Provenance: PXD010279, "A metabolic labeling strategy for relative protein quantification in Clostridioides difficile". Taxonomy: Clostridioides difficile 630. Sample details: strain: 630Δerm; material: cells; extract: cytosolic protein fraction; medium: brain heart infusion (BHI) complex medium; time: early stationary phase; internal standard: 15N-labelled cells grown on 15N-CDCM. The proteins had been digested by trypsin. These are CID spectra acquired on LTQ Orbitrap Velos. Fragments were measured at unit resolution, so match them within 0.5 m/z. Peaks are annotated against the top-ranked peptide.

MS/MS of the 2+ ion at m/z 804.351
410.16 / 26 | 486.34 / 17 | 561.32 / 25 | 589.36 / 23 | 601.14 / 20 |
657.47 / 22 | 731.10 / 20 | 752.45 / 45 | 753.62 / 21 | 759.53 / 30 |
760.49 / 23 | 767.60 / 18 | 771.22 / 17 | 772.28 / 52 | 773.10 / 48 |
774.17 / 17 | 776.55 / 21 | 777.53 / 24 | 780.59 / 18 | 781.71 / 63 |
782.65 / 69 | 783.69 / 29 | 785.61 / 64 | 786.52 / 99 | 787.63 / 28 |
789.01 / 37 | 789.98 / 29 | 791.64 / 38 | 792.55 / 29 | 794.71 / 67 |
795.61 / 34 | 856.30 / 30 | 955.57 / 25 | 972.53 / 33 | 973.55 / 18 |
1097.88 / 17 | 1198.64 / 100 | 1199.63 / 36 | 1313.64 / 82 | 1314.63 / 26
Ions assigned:
| m/z | ion |
|---|---|
| 410.16 | b3 |
| 589.36 | y5 |
| 657.47 | y11(2+) |
| 731.10 | y12(2+) |
| 752.45 | y6 |
| 753.62 | y6 13C |
| 856.30 | b7 |
| 955.57 | y8-NH3 |
| 972.53 | y8 |
| 973.55 | y8 13C |
| 1198.64 | y10 |
| 1199.63 | y10 13C |
| 1313.64 | y11 |
| 1314.63 | y11 13C |
Likeliest peptide: FM[Oxidation]DPEGYYDLVSR [90%]
PTMs: oxidation on M2; Molecular formula: C72H102N16O24S; Intensity explained: 35%; Bonds covered: 6 of 12; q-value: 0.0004